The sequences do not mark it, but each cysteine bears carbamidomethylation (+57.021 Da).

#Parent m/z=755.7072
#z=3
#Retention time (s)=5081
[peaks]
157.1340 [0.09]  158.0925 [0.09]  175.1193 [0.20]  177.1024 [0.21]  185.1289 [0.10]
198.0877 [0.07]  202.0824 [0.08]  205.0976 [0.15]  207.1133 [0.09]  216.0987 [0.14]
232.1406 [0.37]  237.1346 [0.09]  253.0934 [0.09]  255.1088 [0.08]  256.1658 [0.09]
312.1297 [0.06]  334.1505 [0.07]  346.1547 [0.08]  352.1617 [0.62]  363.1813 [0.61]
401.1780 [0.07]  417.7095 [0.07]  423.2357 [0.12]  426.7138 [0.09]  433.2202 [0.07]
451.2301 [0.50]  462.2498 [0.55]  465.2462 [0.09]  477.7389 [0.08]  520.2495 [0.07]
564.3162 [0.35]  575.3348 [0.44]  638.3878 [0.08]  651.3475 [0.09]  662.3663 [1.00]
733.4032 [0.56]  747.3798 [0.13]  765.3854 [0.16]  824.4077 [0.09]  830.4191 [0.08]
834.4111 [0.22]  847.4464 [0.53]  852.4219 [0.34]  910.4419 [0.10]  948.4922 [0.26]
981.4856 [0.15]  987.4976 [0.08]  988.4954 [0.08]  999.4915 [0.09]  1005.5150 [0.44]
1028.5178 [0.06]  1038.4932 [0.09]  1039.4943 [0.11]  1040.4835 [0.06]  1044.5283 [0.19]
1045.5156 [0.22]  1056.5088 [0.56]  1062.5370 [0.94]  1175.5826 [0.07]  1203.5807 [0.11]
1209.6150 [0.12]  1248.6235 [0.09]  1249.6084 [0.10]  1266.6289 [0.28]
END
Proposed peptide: VDHVLSNSFGFGGTNASLVMGR
Certainty: 0.99
PTMs: none; Elemental formula: C98H153N29O31S; Monoisotopic mass: 2264.1008 Da; Precursor mass error: -0.5 ppm; Cleavages seen: 19 of 21; Protein: 3-oxoacyl-[acyl-carrier-protein] synthase 2 (Pden_2904, A1B644); Protein positions: 396-417; Precursor neutral mass: 2264.100 Da; Stretches of unproven order: V1-H3
What each peak is:
175.1193  y1 +R
232.1406  y2 +G
363.1813  y3 +M
462.2498  y4 +V
575.3348  y5 +L
662.3663  y6 +S
733.4032  y7 +A
847.4464  y8 +N
948.4922  y9 +T
1005.5150  y10 +G
1062.5370  y11 +G
1209.6150  y12 +F
1266.6289  y13 +G
352.1617  b3 +VDH
451.2301  b4 +V
564.3162  b5 +L
651.3475  b6 +S
765.3854  b7 +N
852.4219  b8 +S
426.7138  b8^2
999.4915  b9 +F
1056.5088  b10 +G
1203.5807  b11 +F
158.0925  y1-NH3
346.1547  y3-NH3
830.4191  y8-NH3
987.4976  y10-H2O
988.4954  y10-NH3
1044.5283  y11-H2O
1045.5156  y11-NH3
1248.6235  y13-H2O
1249.6084  y13-NH3
334.1505  b3-H2O
433.2202  b4-H2O
747.3798  b7-H2O
834.4111  b8-H2O
417.7095  b8-H2O^2
981.4856  b9-H2O
1038.4932  b10-H2O
1039.4943  b10-NH3
520.2495  b10-NH3^2
423.2357  a4
1028.5178  a10
1175.5826  a11
177.1024  int. FG-CO
198.0877  int. TN-H2O
202.0824  int. SN
205.0976  int. FG
216.0987  int. TN
237.1346  int. HV
253.0934  int. DH
465.2462  int. DHVL

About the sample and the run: The analysed material came from Paracoccus denitrificans PD1222. The protease used was trypsin. Instrument: Q Exactive.